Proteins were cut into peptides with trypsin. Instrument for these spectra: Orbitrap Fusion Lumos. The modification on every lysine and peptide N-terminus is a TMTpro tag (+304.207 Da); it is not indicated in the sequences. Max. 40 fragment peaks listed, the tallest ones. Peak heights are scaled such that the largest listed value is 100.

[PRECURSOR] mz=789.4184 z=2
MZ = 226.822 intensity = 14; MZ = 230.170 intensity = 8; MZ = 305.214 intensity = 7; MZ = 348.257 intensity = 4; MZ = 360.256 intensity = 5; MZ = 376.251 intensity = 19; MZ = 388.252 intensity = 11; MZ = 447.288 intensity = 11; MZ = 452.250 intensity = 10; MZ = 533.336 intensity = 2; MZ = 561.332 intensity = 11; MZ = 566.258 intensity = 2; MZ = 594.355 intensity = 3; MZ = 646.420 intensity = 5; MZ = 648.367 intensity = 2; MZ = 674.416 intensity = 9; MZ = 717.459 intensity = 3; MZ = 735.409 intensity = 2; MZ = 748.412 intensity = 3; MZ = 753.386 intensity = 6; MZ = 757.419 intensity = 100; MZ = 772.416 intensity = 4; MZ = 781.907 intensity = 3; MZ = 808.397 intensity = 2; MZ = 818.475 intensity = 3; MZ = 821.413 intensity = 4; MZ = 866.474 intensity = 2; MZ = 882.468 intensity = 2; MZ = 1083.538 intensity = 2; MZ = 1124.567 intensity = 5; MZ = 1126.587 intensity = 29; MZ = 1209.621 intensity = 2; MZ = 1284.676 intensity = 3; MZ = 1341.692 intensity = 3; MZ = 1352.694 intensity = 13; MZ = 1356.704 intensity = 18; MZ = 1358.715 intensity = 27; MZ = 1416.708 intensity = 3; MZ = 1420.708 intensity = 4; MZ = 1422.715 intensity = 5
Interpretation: M(+15.99)PYIGLTGSYR 0.90
Molecular formula: C65[13C]7H113N15[15N]2O20S
Bond coverage: 4 of 10
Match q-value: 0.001
Order not fixed by the main ion series: P2-Y3, L6-R11
Peak identities: y7 753.386; y8 866.474; y10 1126.587; b1 452.250; b5 882.468; y5-NH3 566.258; b3-CH4SO 648.367; b5-CH4SO 818.475; prec-CH4SO^2+ 757.419; whole tag 305.214